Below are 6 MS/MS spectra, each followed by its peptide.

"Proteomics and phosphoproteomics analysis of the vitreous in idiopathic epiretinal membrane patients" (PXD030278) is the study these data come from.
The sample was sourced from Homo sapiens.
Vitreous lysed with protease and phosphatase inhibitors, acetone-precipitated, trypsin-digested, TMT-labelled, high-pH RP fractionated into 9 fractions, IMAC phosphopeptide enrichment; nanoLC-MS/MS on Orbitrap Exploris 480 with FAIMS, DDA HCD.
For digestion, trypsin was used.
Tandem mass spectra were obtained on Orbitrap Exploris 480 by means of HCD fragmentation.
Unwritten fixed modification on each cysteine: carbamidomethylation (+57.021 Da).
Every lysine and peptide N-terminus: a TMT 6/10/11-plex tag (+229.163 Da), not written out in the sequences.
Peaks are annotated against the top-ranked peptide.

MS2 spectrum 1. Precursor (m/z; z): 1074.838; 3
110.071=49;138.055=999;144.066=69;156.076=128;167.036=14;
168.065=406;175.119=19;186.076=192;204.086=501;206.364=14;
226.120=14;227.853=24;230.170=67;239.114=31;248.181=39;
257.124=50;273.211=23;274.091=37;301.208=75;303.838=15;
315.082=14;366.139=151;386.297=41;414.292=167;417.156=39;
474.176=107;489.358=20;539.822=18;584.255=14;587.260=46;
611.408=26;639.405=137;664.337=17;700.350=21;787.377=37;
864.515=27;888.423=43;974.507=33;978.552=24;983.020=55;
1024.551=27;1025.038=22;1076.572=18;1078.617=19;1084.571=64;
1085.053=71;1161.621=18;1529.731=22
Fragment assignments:
156.076 → y(1)
257.124 → y(2)
417.156 → y(3)
474.176 → y(4)
587.260 → y(5)
700.350 → y(6)
787.377 → y(7)
888.423 → y(8)
301.208 → b(1)
414.292 → b(2)
639.405 → b(4)
864.515 → b(6)
978.552 → b(7)
239.114 → y(2)-H2O
273.211 → a(1)
386.297 → a(2)
611.408 → a(4)
138.055 → HexNAc fragment oxonium
144.066 → HexNAc fragment oxonium
168.065 → HexNAc-2H2O oxonium
186.076 → HexNAc-H2O oxonium
204.086 → HexNAc oxonium
366.139 → HexHexNAc oxonium
983.020 → Y0++
1084.571 → Y1++
226.120 → int PQ
664.337 → int PQPQNV
110.071 → Imm-H
230.170 → intact tag
Possible sequences:
1) ALPQPQN(HexNAc3Hex4)VTSLLGCTH (0.90)

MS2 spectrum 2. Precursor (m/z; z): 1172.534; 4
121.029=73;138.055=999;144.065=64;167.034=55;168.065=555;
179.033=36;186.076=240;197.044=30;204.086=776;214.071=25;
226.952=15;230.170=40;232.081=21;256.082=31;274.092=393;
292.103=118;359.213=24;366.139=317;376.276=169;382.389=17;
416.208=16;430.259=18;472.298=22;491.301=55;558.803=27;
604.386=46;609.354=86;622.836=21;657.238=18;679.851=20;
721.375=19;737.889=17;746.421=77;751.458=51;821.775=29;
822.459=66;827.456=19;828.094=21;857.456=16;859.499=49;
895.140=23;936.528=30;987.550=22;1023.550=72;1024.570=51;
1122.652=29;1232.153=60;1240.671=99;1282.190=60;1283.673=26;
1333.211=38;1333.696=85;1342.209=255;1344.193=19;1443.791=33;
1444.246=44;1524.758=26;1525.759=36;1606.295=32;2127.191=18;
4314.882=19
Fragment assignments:
376.276 → y(1)
491.301 → y(2)
604.386 → y(3)
751.458 → y(4)
936.528 → y(6)
1023.550 → y(7)
1122.652 → y(8)
359.213 → b(1)
472.298 → b(2)
609.354 → b(3)
746.421 → b(4)
859.499 → b(5)
430.259 → b(5)++
987.550 → b(6)
558.803 → b(7)++
622.836 → b(8)++
679.851 → b(9)++
138.055 → HexNAc fragment oxonium
144.065 → HexNAc fragment oxonium
168.065 → HexNAc-2H2O oxonium
186.076 → HexNAc-H2O oxonium
204.086 → HexNAc oxonium
274.092 → NeuAc-H2O oxonium
292.103 → NeuAc oxonium
366.139 → HexHexNAc oxonium
657.238 → HexHexNAcNeuAc oxonium
827.456 → Y0+++
895.140 → Y1+++
1240.671 → Y0++
1342.209 → Y1++
1524.758 → Y3++
230.170 → intact tag
Possible sequences:
1) ELHHLQEQN(HexNAc4Hex5NeuAc2)VSNAFLDK as its M+2 isotope (0.90)

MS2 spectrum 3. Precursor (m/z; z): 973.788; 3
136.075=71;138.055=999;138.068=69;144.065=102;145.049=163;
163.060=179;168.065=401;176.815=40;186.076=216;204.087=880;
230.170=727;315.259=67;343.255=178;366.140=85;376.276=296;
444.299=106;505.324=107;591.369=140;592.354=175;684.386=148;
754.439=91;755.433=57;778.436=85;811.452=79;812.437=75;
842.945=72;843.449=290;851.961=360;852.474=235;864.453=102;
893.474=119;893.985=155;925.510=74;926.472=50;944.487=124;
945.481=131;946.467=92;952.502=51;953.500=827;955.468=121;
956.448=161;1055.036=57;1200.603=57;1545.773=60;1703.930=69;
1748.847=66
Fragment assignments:
376.276 → y(1)
505.324 → y(2)
592.354 → y(3)
778.436 → y(4)
343.255 → b(1)
444.299 → b(2)
591.369 → b(3)
754.439 → b(4)
811.452 → b(5)
925.510 → b(6)
315.259 → a(1)
138.055 → HexNAc fragment oxonium
144.065 → HexNAc fragment oxonium
168.065 → HexNAc-2H2O oxonium
186.076 → HexNAc-H2O oxonium
204.087 → HexNAc oxonium
366.140 → HexHexNAc oxonium
851.961 → Y0++
953.500 → Y1++
1055.036 → Y2++
136.075 → Imm-Y
230.170 → intact tag
Possible sequences:
1) LTFYGN(HexNAc2Hex5)WSEK (0.90)

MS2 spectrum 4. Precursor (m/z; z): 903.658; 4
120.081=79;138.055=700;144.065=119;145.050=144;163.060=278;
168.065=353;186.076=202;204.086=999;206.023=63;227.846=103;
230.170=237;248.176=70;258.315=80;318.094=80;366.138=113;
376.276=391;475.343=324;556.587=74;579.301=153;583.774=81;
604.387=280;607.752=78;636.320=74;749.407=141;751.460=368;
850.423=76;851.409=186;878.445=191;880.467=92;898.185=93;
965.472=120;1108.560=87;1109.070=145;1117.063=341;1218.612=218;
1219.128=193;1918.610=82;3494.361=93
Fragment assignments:
376.276 → y(1)
475.343 → y(2)
604.387 → y(3)
751.460 → y(4)
579.301 → b(3)
636.320 → b(4)
749.407 → b(5)
878.445 → b(6)
965.472 → b(7)
138.055 → HexNAc fragment oxonium
144.065 → HexNAc fragment oxonium
168.065 → HexNAc-2H2O oxonium
186.076 → HexNAc-H2O oxonium
204.086 → HexNAc oxonium
366.138 → HexHexNAc oxonium
1117.063 → Y0++
1218.612 → Y1++
120.081 → Imm-F
230.170 → intact tag
Possible sequences:
1) FSDGLESN(HexNAc2Hex6)SSTQFEVK (0.90)

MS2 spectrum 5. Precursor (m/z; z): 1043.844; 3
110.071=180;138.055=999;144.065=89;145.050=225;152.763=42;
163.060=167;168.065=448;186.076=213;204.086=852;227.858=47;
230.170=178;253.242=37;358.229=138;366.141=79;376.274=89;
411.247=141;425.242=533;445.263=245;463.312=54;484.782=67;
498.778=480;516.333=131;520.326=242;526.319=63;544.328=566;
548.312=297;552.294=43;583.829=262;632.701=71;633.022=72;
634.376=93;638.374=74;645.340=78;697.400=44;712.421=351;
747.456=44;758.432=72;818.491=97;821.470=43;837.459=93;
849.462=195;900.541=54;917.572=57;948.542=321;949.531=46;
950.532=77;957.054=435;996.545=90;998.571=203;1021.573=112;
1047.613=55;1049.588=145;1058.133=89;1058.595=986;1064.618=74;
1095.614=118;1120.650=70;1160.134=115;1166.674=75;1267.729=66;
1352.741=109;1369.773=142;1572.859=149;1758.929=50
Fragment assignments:
376.274 → y(1)
463.312 → y(2)
520.326 → y(3)
634.376 → y(4)
747.456 → y(5)
818.491 → y(6)
917.572 → y(7)
1064.618 → y(8)
1369.773 → y(11)
358.229 → b(1)
445.263 → b(2)
544.328 → b(3)
712.421 → b(5)
849.462 → b(6)
425.242 → b(6)++
996.545 → b(7)
498.778 → b(7)++
1095.614 → b(8)
548.312 → b(8)++
1166.674 → b(9)
583.829 → b(9)++
697.400 → b(11)++
900.541 → y(7)-NH3
1047.613 → y(8)-NH3
1352.741 → y(11)-NH3
526.319 → b(3)-H2O
516.333 → a(3)
138.055 → HexNAc fragment oxonium
144.065 → HexNAc fragment oxonium
168.065 → HexNAc-2H2O oxonium
186.076 → HexNAc-H2O oxonium
204.086 → HexNAc oxonium
366.141 → HexHexNAc oxonium
638.374 → Y0+++
957.054 → Y0++
1058.595 → Y1++
1160.134 → Y2++
552.294 → int PAHFV
110.071 → Imm-H
230.170 → intact tag
Possible sequences:
1) QSVPAHFVALN(HexNAc2Hex5)GSK (0.90)

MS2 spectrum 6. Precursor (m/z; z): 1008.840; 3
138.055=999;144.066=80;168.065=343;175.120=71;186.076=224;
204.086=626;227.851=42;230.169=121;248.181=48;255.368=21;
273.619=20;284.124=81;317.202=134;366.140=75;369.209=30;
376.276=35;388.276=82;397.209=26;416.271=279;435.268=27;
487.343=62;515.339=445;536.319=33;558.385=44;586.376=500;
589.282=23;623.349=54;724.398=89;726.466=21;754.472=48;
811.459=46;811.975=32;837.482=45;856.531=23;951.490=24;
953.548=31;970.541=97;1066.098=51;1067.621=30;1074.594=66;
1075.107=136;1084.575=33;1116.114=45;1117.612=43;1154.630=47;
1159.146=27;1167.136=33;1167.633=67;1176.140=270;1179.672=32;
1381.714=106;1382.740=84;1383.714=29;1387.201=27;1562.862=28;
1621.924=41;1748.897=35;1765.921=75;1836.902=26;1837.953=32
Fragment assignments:
175.120 → y(1)
435.268 → y(3)
536.319 → y(4)
623.349 → y(5)
724.398 → y(6)
837.482 → y(7)
317.202 → b(1)
416.271 → b(2)
515.339 → b(3)
586.376 → b(4)
754.472 → b(6)
970.541 → b(8)
1084.575 → b(10)
388.276 → a(2)
487.343 → a(3)
558.385 → a(4)
726.466 → a(6)
138.055 → HexNAc fragment oxonium
144.066 → HexNAc fragment oxonium
168.065 → HexNAc-2H2O oxonium
186.076 → HexNAc-H2O oxonium
204.086 → HexNAc oxonium
366.140 → HexHexNAc oxonium
1074.594 → Y0++
1176.140 → Y1++
230.169 → intact tag
Possible sequences:
1) SVVAPATDGGLNLTSTFLR carrying about 876 Da of N-glycan of unsettled composition (0.90)